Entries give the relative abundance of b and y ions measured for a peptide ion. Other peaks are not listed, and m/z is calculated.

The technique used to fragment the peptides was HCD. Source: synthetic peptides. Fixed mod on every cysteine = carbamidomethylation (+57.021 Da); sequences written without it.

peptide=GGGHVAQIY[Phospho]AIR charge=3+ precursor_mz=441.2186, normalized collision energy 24
115.050|2.0(b2)  175.119|10.0(y1)  240.122|3.0(b6^2)  288.203|13.0(y2)  301.639|4.0(y4^2)  304.151|10.0(b7^2)
309.131|3.0(b4)  358.181|26.0(y5^2)  359.240|27.0(y3)  360.693|2.0(b8^2)  408.199|8.0(b5)  422.210|4.0(y6^2)
479.236|17.0(b6)  482.208|4.0(b9^2)  602.270|100.0(y4)  604.303|4.0(y10^2)  607.295|52.0(b7)  632.814|1.0(y11^2)
715.354|26.0(y5)  720.379|11.0(b8)

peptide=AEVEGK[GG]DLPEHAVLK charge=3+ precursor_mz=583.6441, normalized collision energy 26
147.113|5.0(y1)  201.087|47.0(b2)  260.197|4.0(y2)  284.184|1.0(y5^2)  300.155|8.0(b3)  359.265|2.0(y3)
397.232|12.0(y7^2)  429.198|5.0(b4)  430.302|2.0(y4)  453.774|14.0(y8^2)  511.287|1.0(y9^2)  567.361|3.0(y5)
632.356|5.0(y10^2)  660.315|4.0(b11^2)  660.867|38.0(y11^2)  695.833|1.0(b12^2)  696.404|3.0(y6)  725.388|48.0(y12^2)
745.368|5.0(b13^2)  774.923|100.0(y13^2)  793.457|24.0(y7)  801.910|2.0(b14^2)  839.444|7.0(y14^2)  843.384|6.0(b7)
906.541|4.0(y8)  956.468|4.0(b8)  1021.568|7.0(y9)

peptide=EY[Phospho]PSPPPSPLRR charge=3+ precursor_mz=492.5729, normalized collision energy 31
175.119|10.0(y1)  363.224|16.0(y6^2)  373.080|8.0(b2)  411.751|49.0(y7^2)  460.277|100.0(y8^2)  503.793|36.0(y9^2)
541.357|3.0(y4)  552.320|68.0(y10^2)  725.442|7.0(y6)  822.494|6.0(y7)

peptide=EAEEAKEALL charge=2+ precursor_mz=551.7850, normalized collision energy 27
132.102|100.0(y1)  201.087|26.0(b2)  245.186|37.0(y2)  330.130|16.0(b3)  394.177|1.0(b7^2)  429.696|9.0(b8^2)
445.266|2.0(y4)  451.745|3.0(y8^2)  459.172|5.0(b4)  487.264|2.0(y9^2)  530.209|7.0(b5)  573.361|25.0(y5)
644.398|39.0(y6)  658.304|12.0(b6)  773.440|34.0(y7)  787.347|6.0(b7)  858.384|49.0(b8)  902.483|32.0(y8)
971.468|32.0(b9)  973.520|4.0(y9)

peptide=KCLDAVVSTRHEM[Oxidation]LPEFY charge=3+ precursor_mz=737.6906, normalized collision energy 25
182.081|40.0(y1)  289.133|5.7(b2)  329.150|60.0(y2)  517.244|2.9(b4)  555.245|51.4(y4)  565.803|5.7(b10^2)
634.332|8.6(b11^2)  668.329|42.8(y5)  687.349|5.7(b6)  698.854|14.3(b12^2)  772.371|31.4(b13^2)  786.418|2.9(b7)
828.913|100.0(b14^2)  877.440|5.7(b15^2)  941.961|71.4(b16^2)  961.969|8.6(y16^2)  1015.495|20.0(b17^2)  1041.985|17.1(y17^2)

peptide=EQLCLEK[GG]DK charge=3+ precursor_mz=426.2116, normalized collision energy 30
147.113|18.0(y1)  252.642|2.0(y3^2)  258.108|26.0(b2)  262.140|40.0(y2)  317.164|2.0(y4^2)  371.193|17.0(b3)
373.706|5.0(y5^2)  453.721|16.0(y6^2)  504.278|100.0(y3)  510.263|4.0(y7^2)  531.223|15.0(b4)  633.320|82.0(y4)
644.307|4.0(b5)  746.404|53.0(y5)  906.435|20.0(y6)

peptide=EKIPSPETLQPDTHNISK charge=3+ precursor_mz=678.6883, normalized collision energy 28
147.113|2.0(y1)  234.145|5.0(y2)  258.145|14.0(b2)  347.229|1.0(y3)  350.193|2.0(y6^2)  371.229|54.0(b3)
441.732|2.0(b8^2)  456.233|18.0(y8^2)  461.272|2.0(y4)  468.282|2.0(b4)  498.274|2.0(b9^2)  555.314|2.0(b5)
562.303|1.0(b10^2)  598.331|2.0(y5)  627.328|2.0(y11^2)  699.378|6.0(y6)  740.376|32.0(y13^2)  781.409|2.0(b7)
783.892|8.0(y14^2)  814.405|3.0(y7)  832.418|100.0(y15^2)  882.457|5.0(b8)  888.960|22.0(y16^2)  911.458|64.0(y8)
995.541|4.0(b9)  1039.517|6.0(y9)  1123.599|3.0(b10)  1152.601|2.0(y10)  1253.648|2.0(y11)

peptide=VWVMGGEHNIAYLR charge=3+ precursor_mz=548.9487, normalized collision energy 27
175.119|3.0(y1)  286.155|32.0(b2)  288.203|1.0(y2)  385.223|5.0(b3)  443.748|4.0(y7^2)  522.303|5.0(y4)
536.780|3.0(y9^2)  565.291|27.0(y10^2)  630.811|53.0(y11^2)  635.388|3.0(y5)  680.346|100.0(y12^2)  749.430|5.0(y6)
773.385|16.0(y13^2)  886.489|4.0(y7)  1129.575|5.0(y10)  1260.615|1.0(y11)

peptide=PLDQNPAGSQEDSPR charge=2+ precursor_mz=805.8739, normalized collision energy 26
175.119|1.0(y1)  211.144|8.0(b2)  272.172|8.0(y2)  326.171|14.0(b3)  359.204|22.0(y3)  454.230|18.0(b4)
474.231|6.0(y4)  522.241|5.0(y10^2)  568.273|40.0(b5)  579.263|1.0(y11^2)  603.273|6.0(y5)  643.292|3.0(y12^2)
665.325|3.0(b6)  700.805|5.0(y13^2)  731.332|7.0(y6)  736.362|6.0(b7)  757.348|4.0(y14^2)  793.384|4.0(b8)
818.364|10.0(y7)  875.385|23.0(y8)  880.416|2.0(b9)  946.422|8.0(y9)  1008.474|1.0(b10)  1043.475|100.0(y10)
1137.517|2.0(b11)  1157.518|19.0(y11)  1252.544|10.0(b12)  1285.577|5.0(y12)  1339.576|2.0(b13)  1400.604|10.0(y13)

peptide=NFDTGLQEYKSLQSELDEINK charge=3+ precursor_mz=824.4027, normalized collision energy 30
147.113|37.0(y1)  261.156|100.0(y2)  262.119|55.6(b2)  374.240|37.0(y3)  377.146|51.9(b3)  478.193|11.1(b4)
503.282|29.6(y4)  538.267|14.8(y9^2)  618.309|40.7(y5)  702.372|11.1(y12^2)  731.393|37.0(y6)  783.904|7.4(y13^2)
848.425|22.2(y14^2)  860.436|29.6(y7)  912.455|25.9(y15^2)  947.468|70.4(y8)  968.997|25.9(y16^2)  997.507|44.4(y17^2)
1048.031|59.3(y18^2)  1075.527|44.4(y9)  1105.545|70.4(y19^2)  1106.026|66.7(b19^2)  1188.611|11.1(y10)  1275.643|62.9(y11)

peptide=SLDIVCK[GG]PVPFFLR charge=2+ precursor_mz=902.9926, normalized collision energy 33
175.119|6.0(y1)  201.123|13.0(b2)  288.203|3.0(y2)  316.150|49.0(b3)  429.234|18.0(b4)  435.271|3.0(y3)
528.303|7.0(b5)  559.329|1.0(y8^2)  639.345|7.0(y9^2)  679.393|37.0(y5)  688.333|2.0(b6)  688.879|3.0(y10^2)
745.421|1.0(y11^2)  778.461|4.0(y6)  875.514|100.0(y7)  930.471|5.0(b7)  1117.652|19.0(y8)  1126.593|2.0(b9)
1277.682|44.0(y9)  1376.751|25.0(y10)  1489.835|2.0(y11)  1604.862|3.0(y12)